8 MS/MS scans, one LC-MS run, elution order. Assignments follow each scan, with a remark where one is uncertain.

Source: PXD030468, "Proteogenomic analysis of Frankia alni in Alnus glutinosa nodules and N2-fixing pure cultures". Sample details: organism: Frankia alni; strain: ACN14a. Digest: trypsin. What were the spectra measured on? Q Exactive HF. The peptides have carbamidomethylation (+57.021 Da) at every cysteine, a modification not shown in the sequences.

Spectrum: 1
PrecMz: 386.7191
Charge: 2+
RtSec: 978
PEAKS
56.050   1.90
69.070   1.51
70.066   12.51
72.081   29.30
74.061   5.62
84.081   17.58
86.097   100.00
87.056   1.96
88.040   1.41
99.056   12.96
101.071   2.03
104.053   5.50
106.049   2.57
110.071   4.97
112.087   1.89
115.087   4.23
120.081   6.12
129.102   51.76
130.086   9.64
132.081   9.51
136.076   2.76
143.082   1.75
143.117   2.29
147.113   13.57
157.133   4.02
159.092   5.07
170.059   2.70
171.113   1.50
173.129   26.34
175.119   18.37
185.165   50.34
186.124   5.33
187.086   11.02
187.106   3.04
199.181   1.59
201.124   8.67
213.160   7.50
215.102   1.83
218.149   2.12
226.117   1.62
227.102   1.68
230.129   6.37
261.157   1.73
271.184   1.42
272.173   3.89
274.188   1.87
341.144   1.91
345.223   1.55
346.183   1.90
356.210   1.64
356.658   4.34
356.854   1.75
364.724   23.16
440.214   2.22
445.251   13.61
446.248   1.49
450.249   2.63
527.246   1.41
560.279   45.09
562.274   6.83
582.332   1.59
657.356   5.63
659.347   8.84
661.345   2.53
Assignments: 72.081 = imm. V, 86.097 = imm. L/I, 87.056 = imm. N, 88.040 = imm. D, 112.087 = imm. R-NH3, 175.119 = y1+, 185.165 = a2+, 187.106 = VD-CO internal, 213.160 = b2+, 215.102 = VD internal, 346.183 = y3+, 445.251 = y4+, 560.279 = y5+, 659.347 = y6+
Best candidate: IVDVNGR
Estimated probability: 45%
Not ruled out: LVDVNGR, probability 45%
I/L variants: identical fragment masses.

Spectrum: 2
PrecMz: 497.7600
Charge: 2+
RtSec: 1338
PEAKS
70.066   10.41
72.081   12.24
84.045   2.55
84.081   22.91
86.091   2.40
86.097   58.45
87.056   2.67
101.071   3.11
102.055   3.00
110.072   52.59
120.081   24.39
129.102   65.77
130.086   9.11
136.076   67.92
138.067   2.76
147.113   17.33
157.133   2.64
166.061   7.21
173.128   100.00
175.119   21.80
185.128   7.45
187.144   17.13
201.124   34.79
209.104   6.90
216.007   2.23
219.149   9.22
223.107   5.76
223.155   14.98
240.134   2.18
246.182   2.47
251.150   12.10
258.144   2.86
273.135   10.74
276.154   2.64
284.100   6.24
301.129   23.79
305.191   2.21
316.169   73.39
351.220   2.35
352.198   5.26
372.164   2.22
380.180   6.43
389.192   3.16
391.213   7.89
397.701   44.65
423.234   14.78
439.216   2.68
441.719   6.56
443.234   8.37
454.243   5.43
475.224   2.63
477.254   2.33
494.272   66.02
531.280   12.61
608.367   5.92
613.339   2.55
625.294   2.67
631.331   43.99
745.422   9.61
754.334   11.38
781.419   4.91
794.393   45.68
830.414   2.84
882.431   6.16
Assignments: 86.097 = imm. L/I, 110.072 = imm. H, 120.081 = imm. F, 136.076 = imm. Y, 173.128 = a2+, 175.119 = y1+, 201.124 = b2+, 209.104 = HA internal, 273.135 = YH-CO internal, 301.129 = YH internal, 316.169 = y5++, 372.164 = YHA internal, 397.701 = y6++, 423.234 = y3+, 454.243 = y7++, 494.272 = y4+, 631.331 = y5+, 794.393 = y6+
Best candidate: SIYHATFR
Estimated probability: 98%
Not ruled out: none

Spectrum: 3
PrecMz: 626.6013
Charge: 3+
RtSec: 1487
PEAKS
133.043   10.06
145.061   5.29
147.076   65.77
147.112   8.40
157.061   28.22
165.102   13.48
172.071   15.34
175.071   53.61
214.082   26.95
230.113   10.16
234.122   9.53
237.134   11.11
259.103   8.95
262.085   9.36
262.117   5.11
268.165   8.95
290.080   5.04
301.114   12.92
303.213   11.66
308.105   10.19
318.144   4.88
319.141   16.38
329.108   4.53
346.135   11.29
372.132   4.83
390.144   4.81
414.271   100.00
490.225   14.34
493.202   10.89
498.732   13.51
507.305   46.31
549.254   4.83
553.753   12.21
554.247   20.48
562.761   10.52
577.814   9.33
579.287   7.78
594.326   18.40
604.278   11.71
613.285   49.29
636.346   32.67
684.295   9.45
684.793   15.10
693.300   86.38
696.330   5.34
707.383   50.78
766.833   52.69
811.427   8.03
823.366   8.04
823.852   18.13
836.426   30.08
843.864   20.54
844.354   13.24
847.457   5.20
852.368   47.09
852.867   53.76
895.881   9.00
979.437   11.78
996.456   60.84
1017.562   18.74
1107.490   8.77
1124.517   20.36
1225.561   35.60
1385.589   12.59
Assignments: 133.043 = imm. C(cam), 145.061 = SG internal, 147.076 = a2+, 147.112 = y1+, 157.061 = b2-H2O+, 172.071 = GN internal, 175.071 = b2+, 214.082 = b3-H2O+, 230.113 = TQ internal, 234.122 = NF-CO internal, 259.103 = SGN internal, 262.085 = CT internal, 262.117 = NF internal, 290.080 = CE internal, 303.213 = y2+, 308.105 = FC internal, 319.141 = GNF internal, 329.108 = b4-NH3+, 346.135 = b4+, 372.132 = CTQ-H2O internal, 390.144 = CTQ internal, 493.202 = b5+, 498.732 = y8++, 507.305 = y4+, 553.753 = y9-H2O++, 554.247 = y9-NH3++, 562.761 = y9++, 604.278 = y10-H2O++, 613.285 = y10++, 636.346 = y5+, 684.295 = y11-H2O++, 684.793 = y11-NH3++, 693.300 = y11++, 707.383 = y6+, 766.833 = y12++, 823.852 = y13++, 836.426 = y7+, 852.368 = y14++, 852.867 = y14++ iso1, 895.881 = y15++, 979.437 = y8-NH3+, 996.456 = y8+, 1107.490 = y9-NH3+, 1124.517 = y9+, 1225.561 = y10+, 1385.589 = y11+
Best candidate: SSGNFCTQCEAEGFRK
Estimated probability: 99%
Not ruled out: none

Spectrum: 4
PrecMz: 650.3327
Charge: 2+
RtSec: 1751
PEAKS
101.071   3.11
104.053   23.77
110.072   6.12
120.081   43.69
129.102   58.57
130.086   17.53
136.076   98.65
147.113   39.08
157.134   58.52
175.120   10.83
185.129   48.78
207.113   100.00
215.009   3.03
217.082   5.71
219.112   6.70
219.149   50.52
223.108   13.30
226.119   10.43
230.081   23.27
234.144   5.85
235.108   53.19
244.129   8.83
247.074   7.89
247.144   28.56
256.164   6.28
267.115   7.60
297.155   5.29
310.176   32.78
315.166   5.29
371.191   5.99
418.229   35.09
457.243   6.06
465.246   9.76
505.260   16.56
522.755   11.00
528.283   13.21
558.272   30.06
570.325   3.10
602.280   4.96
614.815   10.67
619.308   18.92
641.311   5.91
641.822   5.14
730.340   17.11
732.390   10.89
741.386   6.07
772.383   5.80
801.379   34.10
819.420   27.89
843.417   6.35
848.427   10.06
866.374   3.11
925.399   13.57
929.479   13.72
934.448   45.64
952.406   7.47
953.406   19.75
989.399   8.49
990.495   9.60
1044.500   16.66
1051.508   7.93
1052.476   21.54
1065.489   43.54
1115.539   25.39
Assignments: 120.081 = imm. F, 129.102 = y1-H2O+, 130.086 = y1-NH3+, 136.076 = imm. Y, 147.113 = y1+, 157.134 = a2+, 185.129 = b2+, 219.112 = AF internal, 244.129 = DK internal, 256.164 = b3+, 310.176 = y2+, 315.166 = ADK internal, 371.191 = b4+, 457.243 = y3+, 522.755 = y9++, 528.283 = y4+, 558.272 = y10++, 570.325 = b6+, 614.815 = y11++, 641.822 = p-NH3++, 730.340 = y6+, 772.383 = b8+, 801.379 = y7+, 843.417 = b9+, 929.479 = y8+, 990.495 = b10+, 1044.500 = y9+, 1115.539 = y10+
Best candidate: ALADKASDAFYK
Estimated probability: 99%
Not ruled out: none

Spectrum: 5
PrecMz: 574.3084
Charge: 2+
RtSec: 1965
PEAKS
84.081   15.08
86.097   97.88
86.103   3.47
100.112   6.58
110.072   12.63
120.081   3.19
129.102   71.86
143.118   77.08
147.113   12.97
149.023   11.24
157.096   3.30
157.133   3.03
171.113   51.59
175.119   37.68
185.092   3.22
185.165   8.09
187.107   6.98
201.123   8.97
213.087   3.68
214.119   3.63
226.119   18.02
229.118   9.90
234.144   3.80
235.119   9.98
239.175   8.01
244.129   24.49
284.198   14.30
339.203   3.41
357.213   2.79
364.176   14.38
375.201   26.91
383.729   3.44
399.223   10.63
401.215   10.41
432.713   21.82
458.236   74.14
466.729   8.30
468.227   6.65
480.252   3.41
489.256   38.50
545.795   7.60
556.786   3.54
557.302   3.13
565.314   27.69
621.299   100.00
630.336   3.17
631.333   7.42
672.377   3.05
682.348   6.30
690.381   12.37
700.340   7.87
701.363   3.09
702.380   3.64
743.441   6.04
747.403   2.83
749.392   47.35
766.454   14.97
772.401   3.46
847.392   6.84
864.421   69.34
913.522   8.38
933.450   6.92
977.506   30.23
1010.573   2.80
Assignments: 84.081 = imm. K-NH3, 86.097 = imm. L/I, 143.118 = a2+, 171.113 = b2+, 175.119 = y1+, 201.123 = LD-CO internal, 229.118 = LD internal, 244.129 = DK internal, 284.198 = b3+, 357.213 = LDK internal, 375.201 = y6++, 399.223 = b4+, 401.215 = y3+, 432.713 = y7++, 458.236 = y4+, 480.252 = y8-H2O++, 489.256 = y8++, 545.795 = y9++, 621.299 = y5+, 672.377 = b6-H2O+, 690.381 = b6+, 747.403 = b7+, 749.392 = y6+, 847.392 = y7-NH3+, 864.421 = y7+, 977.506 = y8+
Best candidate: GLLDKYGPER
Estimated probability: 99%
Not ruled out: none

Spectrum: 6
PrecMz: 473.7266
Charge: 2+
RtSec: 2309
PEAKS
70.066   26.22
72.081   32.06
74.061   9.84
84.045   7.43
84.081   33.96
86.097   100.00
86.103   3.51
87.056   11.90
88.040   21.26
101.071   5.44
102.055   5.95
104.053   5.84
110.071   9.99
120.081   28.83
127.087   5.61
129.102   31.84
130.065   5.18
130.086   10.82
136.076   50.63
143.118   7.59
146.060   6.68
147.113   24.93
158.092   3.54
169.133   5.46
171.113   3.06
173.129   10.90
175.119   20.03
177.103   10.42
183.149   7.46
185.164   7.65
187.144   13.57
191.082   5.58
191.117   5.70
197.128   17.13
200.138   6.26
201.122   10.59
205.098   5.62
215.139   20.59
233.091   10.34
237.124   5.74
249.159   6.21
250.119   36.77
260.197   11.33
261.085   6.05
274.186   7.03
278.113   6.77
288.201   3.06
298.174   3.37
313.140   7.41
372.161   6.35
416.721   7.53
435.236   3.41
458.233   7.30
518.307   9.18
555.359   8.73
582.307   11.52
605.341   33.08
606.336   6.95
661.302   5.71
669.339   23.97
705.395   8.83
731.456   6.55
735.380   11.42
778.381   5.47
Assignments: 86.097 = imm. L/I, 87.056 = a1+, 104.053 = imm. M, 120.081 = imm. F, 136.076 = imm. Y, 158.092 = y1-NH3+, 175.119 = y1+, 250.119 = a2+, 261.085 = b2-NH3+, 278.113 = b2+, 288.201 = y2+, 435.236 = y3+, 518.307 = y4-CH4SO+, 582.307 = y4+, 605.341 = y5-CH4SO+, 669.339 = y5+
Best candidate: NYSFM[Oxidation]LR
Estimated probability: 98%
Not ruled out: none

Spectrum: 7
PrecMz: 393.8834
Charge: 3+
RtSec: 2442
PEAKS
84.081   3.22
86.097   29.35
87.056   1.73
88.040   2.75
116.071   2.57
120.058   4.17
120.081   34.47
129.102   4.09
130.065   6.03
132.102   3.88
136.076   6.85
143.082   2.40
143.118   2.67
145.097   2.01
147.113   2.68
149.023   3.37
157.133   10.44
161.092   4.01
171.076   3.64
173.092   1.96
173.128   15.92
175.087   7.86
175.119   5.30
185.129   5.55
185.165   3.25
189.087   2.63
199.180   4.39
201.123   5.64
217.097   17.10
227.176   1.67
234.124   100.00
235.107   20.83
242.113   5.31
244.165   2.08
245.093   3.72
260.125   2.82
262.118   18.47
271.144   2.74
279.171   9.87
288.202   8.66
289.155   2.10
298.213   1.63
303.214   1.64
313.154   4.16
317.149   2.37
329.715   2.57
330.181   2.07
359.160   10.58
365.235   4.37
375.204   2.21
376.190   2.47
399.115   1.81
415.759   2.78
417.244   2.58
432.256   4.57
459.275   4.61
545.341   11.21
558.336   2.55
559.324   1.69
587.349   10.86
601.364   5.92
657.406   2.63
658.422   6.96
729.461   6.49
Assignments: 84.081 = imm. K-NH3, 86.097 = imm. L/I, 88.040 = a1+, 120.081 = imm. F, 129.102 = y1-H2O+, 147.113 = y1+, 235.107 = a2+, 242.113 = STA-H2O internal, 245.093 = b2-H2O+, 260.125 = STA internal, 298.213 = AIL internal, 303.214 = y2+, 329.715 = y5++, 365.235 = y6++, 415.759 = y7++, 432.256 = y3+, 459.275 = y8++, 545.341 = y4+, 658.422 = y5+, 729.461 = y6+
Best candidate: DFSTAILERK
Estimated probability: 99%
Not ruled out: none

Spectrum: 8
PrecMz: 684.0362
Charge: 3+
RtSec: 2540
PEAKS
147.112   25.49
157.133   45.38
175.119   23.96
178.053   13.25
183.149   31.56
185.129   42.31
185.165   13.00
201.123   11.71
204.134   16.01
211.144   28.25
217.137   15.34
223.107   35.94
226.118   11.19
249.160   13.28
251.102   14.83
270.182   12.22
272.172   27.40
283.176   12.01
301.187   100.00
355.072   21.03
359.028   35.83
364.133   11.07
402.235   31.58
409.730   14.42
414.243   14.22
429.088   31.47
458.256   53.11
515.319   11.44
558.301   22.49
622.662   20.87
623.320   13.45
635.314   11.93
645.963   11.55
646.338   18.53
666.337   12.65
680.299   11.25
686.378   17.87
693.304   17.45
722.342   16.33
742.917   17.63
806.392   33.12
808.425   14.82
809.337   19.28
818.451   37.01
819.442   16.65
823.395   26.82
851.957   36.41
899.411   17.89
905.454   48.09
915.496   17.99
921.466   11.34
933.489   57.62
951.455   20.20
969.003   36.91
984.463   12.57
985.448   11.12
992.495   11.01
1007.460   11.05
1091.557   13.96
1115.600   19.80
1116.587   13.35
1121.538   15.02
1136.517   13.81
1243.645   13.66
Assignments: 147.112 = y1+, 157.133 = a2+, 185.129 = b2+, 204.134 = y2+, 249.160 = y5-H2O++, 283.176 = y3-H2O+, 301.187 = y3+, 402.235 = y4+, 515.319 = y5+, 622.662 = y17+++, 646.338 = y18+++, 686.378 = y13++, 742.917 = y14++, 851.957 = y16++, 933.489 = y17++, 969.003 = y18++, 1243.645 = y12+
Best candidate: IAYSMIKDAEDKGLITPGK
Estimated probability: 99%
Not ruled out: none